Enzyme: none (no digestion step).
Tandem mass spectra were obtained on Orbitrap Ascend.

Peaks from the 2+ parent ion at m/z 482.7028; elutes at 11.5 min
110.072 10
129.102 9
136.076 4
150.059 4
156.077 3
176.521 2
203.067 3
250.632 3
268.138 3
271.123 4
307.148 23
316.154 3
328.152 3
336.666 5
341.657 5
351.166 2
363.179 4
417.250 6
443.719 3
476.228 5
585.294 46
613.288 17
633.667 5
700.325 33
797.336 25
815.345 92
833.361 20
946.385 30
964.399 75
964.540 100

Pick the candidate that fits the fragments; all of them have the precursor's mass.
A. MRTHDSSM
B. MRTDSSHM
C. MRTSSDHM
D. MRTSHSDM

D, peptide MRTSHSDM.

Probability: 0.99
Peaks accounted for: 110.072 [imm(H)]; 150.059 [y1]; 203.067 [internal SD]; 271.123 [b2-NH3]; 307.148 [b5++]; 341.657 [b6-H2O++]; 476.228 [b4]; 585.294 [a5]; 613.288 [b5]; 700.325 [b6]; 797.336 [b7-H2O]; 815.345 [b7]; 833.361 [y7]; 964.399 [precursor]